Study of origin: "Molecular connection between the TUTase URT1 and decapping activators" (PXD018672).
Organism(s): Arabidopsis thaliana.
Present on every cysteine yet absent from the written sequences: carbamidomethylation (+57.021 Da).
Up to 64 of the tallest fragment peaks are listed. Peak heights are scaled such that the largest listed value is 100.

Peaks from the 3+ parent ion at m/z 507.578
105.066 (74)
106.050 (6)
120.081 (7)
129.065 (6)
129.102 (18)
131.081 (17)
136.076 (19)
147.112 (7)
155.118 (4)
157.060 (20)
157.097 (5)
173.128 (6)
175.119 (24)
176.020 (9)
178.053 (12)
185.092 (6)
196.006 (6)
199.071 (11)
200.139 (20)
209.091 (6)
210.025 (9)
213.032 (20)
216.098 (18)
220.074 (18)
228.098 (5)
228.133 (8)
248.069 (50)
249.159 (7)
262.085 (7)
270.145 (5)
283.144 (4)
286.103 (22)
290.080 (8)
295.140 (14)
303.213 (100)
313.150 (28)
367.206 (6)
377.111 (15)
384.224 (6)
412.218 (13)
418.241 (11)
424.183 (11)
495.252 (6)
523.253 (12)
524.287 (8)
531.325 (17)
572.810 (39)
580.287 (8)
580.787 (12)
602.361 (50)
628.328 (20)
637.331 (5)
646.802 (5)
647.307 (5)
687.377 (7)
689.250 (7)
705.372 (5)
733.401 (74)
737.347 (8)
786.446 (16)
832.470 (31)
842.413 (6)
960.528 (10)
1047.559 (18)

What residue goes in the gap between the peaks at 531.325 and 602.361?
The observed gap, 71.036, agrees with the residue mass of alanine (A), 71.037.

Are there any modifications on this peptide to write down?
None to report.

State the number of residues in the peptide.
13 residues in total.

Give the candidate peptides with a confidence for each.
SCEPSQVMALDKR
ID confidence: 0.99
Next best: none in contention

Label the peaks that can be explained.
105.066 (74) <unassigned>
106.050 (6) <unassigned>
120.081 (7) <unassigned>
129.065 (6) <unassigned>
129.102 (18) <unassigned>
131.081 (17) <unassigned>
136.076 (19) <unassigned>
147.112 (7) <unassigned>
155.118 (4) <unassigned>
157.060 (20) <unassigned>
157.097 (5) <int. PS-CO>
173.128 (6) <unassigned>
175.119 (24) <y1>
176.020 (9) <unassigned>
178.053 (12) <unassigned>
185.092 (6) <int. PS>
196.006 (6) <unassigned>
199.071 (11) <unassigned>
200.139 (20) <int. QV-CO>
209.091 (6) <unassigned>
210.025 (9) <unassigned>
213.032 (20) <unassigned>
216.098 (18) <int. SQ>
220.074 (18) <a2>
228.098 (5) <unassigned>
228.133 (8) <int. QV>
248.069 (50) <b2>
249.159 (7) <unassigned>
262.085 (7) <int. CE-CO>
270.145 (5) <unassigned>
283.144 (4) <unassigned>
286.103 (22) <unassigned>
290.080 (8) <int. CE>
295.140 (14) <int. PSQ-H2O>
303.213 (100) <y2>
313.150 (28) <int. PSQ>
367.206 (6) <y6^2+>
377.111 (15) <b3>
384.224 (6) <unassigned>
412.218 (13) <int. PSQV>
418.241 (11) <y3>
424.183 (11) <unassigned>
495.252 (6) <unassigned>
523.253 (12) <unassigned>
524.287 (8) <y9^2+>
531.325 (17) <y4>
572.810 (39) <y10^2+>
580.287 (8) <unassigned>
580.787 (12) <unassigned>
602.361 (50) <y5>
628.328 (20) <y11-H2O^2+>
637.331 (5) <y11^2+>
646.802 (5) <unassigned>
647.307 (5) <unassigned>
687.377 (7) <unassigned>
689.250 (7) <b6>
705.372 (5) <unassigned>
733.401 (74) <y6>
737.347 (8) <unassigned>
786.446 (16) <unassigned>
832.470 (31) <y7>
842.413 (6) <unassigned>
960.528 (10) <y8>
1047.559 (18) <y9>

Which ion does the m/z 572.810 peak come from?
The peak at m/z 572.810 is y10^2+: the last 10 residues (PSQVMALDKR), charge 2+.

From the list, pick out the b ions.
b2, b3 and b6.

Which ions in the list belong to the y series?
y1, y2, y3, y4, y5, y6, y7, y8, y9, y10 and y11.

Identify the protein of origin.
Leucine aminopeptidase (LKHA4, Q9FY49), residues 514 to 526.